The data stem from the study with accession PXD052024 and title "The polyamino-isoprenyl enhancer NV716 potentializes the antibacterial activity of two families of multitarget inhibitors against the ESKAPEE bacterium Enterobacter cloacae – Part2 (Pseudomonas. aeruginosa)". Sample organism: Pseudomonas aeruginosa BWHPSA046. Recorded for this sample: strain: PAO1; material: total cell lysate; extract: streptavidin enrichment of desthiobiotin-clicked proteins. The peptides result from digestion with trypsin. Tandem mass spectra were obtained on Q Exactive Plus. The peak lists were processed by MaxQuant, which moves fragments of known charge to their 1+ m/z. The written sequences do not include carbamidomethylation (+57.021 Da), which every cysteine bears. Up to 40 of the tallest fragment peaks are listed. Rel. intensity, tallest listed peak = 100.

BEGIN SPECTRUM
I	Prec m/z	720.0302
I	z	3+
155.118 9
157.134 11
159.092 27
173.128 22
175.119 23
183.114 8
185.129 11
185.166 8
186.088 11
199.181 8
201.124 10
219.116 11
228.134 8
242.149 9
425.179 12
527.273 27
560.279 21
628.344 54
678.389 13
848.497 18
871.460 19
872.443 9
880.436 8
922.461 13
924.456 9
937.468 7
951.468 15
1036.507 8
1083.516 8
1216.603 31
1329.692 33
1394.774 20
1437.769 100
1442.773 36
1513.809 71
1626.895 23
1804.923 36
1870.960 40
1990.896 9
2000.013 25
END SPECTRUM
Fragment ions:
y(1) +R	175.119
y(6)	628.344
y(10)(2+)	527.273
y(11) +Y	1216.603
y(12) +L	1329.692
y(13) +L	1442.773
y(14) +A	1513.809
y(15) +L	1626.895
y(16)(2+) +D	871.460
y(17) +E	1870.960
y(18) +E	2000.013
y(10)-17	1036.507
b(9)-18	924.456
int. LA-28	157.134
int. LA	185.129
Best hit: ASEEDLALLYPGRDPGEVAR, 0.99
Modified residues: none
Precursor error: -0.7 ppm
Share of listed intensity explained: 50%
Backbone bonds with an ion: 11 of 19
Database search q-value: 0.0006
Observed mass: 2157.069 Da
Residues whose order the peaks leave open: A1-S2, P11-D14, P15-A19